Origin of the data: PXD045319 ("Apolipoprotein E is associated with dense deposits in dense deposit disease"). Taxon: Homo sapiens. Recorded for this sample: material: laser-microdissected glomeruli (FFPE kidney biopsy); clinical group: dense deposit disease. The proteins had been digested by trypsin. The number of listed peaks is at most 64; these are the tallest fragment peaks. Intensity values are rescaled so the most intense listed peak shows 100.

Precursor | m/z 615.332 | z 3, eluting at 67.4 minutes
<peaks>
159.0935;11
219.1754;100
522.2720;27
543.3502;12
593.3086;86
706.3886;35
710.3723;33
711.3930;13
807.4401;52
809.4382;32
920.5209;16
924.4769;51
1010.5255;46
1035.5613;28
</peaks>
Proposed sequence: QRPAAWVDLTIAFEAR 90%
Calculated monoisotopic mass: 1842.9741 Da; Cleavages seen: 7 of 15; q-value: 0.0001; Measured neutral mass: 1842.974 Da
Fragment annotation:
159.0935 → W immonium
522.2720 → y4
593.3086 → y5
706.3886 → y6
710.3723 → b6
807.4401 → y7
809.4382 → b7
920.5209 → y8
924.4769 → b8
1035.5613 → y9